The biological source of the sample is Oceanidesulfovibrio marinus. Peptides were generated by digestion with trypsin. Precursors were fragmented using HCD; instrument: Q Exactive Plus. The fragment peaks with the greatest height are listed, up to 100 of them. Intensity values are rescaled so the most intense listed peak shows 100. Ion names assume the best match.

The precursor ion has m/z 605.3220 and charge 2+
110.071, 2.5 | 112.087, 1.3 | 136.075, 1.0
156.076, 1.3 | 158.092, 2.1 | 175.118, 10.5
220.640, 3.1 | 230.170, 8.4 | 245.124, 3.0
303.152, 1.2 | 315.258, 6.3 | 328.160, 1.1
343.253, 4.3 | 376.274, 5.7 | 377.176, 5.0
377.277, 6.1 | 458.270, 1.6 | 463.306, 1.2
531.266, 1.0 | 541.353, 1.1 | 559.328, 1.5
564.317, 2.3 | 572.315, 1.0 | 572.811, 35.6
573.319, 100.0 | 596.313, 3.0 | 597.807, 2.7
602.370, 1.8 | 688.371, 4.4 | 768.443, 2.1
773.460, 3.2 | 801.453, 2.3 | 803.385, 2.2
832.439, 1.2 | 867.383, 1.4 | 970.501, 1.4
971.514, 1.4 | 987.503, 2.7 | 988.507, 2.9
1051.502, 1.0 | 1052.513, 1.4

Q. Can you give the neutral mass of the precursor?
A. M = (m/z − 1.00728) × 2 = 1208.629 Da.

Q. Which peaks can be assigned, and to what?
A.
573.319  parent-CH4SO^2
175.118  y1
230.170  tag ion
315.258  a1
688.371  b4
343.253  b1
773.460  a5
596.313  parent-H2O^2
245.124  y2-NH3
801.453  b5
803.385  y7-CH4SO
158.092  y1-NH3
458.270  y4-CH4SO
559.328  b3
867.383  y7
112.087  immonium R-NH3

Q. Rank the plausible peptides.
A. {"(+229.16)-ISEEIM(+15.99)SR": 0.99}

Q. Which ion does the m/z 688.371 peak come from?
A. m/z 688.371: b4, the first 4 residues (ISEE), charge 1+.